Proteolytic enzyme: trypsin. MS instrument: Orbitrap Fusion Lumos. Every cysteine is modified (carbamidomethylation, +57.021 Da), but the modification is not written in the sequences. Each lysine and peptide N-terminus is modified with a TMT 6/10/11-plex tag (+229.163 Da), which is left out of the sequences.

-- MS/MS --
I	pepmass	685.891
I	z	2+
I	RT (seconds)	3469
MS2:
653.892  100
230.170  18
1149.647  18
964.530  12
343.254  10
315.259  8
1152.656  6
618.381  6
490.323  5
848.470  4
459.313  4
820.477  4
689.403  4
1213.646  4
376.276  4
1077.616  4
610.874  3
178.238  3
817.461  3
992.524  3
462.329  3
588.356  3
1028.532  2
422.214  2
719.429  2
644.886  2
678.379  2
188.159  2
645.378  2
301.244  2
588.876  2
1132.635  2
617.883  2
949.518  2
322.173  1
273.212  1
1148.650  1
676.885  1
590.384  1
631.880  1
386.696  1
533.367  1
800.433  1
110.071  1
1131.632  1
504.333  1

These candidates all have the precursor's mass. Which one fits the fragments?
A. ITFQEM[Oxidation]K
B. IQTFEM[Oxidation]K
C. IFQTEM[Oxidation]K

Which one? C, IFQTEM[Oxidation]K.

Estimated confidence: near certain, 99%
Annotated peaks: cleaved tag (230.170) | a1+ (315.259) | b1+ (343.254) | y1+ (376.276) | y2-CH4SO+ (459.313) | a2+ (462.329) | b2+ (490.323) | y3-CH4SO+ (588.356) | a3+ (590.384) | b3+ (618.381) | precursor-CH4SO++ (653.892) | precursor-H2O++ (676.885) | y4-CH4SO+ (689.403) | b4+ (719.429) | y5-CH4SO+ (817.461) | a5+ (820.477) | b5+ (848.470) | y6-CH4SO+ (964.530) | y6+ (1028.532)